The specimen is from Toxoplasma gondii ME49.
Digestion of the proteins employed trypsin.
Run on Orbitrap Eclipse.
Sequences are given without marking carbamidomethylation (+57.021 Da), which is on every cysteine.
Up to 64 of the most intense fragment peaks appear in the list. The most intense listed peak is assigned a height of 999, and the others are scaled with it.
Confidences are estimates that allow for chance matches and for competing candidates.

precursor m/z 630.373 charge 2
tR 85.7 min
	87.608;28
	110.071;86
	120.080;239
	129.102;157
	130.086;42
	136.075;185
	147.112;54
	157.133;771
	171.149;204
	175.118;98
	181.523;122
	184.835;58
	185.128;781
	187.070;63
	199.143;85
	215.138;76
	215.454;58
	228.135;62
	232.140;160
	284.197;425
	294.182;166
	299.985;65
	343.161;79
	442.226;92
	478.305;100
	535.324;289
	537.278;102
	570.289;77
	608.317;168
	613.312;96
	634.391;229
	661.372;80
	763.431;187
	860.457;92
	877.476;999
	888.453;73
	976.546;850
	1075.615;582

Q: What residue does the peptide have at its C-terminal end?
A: K, that is, lysine.

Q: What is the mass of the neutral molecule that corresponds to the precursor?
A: In daltons, 1258.731, from (m/z − 1.00728) × 2.

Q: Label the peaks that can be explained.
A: y1 +K 147.11, y2 +F 294.18, y4 +AL 478.31, y5 +G 535.32, y6 +V 634.39, y7 +E 763.43, y8 +N 877.48, y9 +V 976.55, y10 +V 1075.62, b2 +AI 185.13, b3 +V 284.20, y1-18 129.10, y1-17 130.09, y8-17 860.46, a2 157.13, int. VV-28 171.15, int. VV 199.14, int. VGA 228.14, int. VNE 343.16, int. VVNE 442.23, immonium F 120.08

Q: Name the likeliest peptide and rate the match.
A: AIVVNEVGALFK
Confidence: very strong, 99%

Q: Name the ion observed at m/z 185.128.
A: The peak at m/z 185.128 is assigned to b2, which represents the first 2 residues (AI), charge 1+.

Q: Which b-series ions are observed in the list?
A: b2 and b3.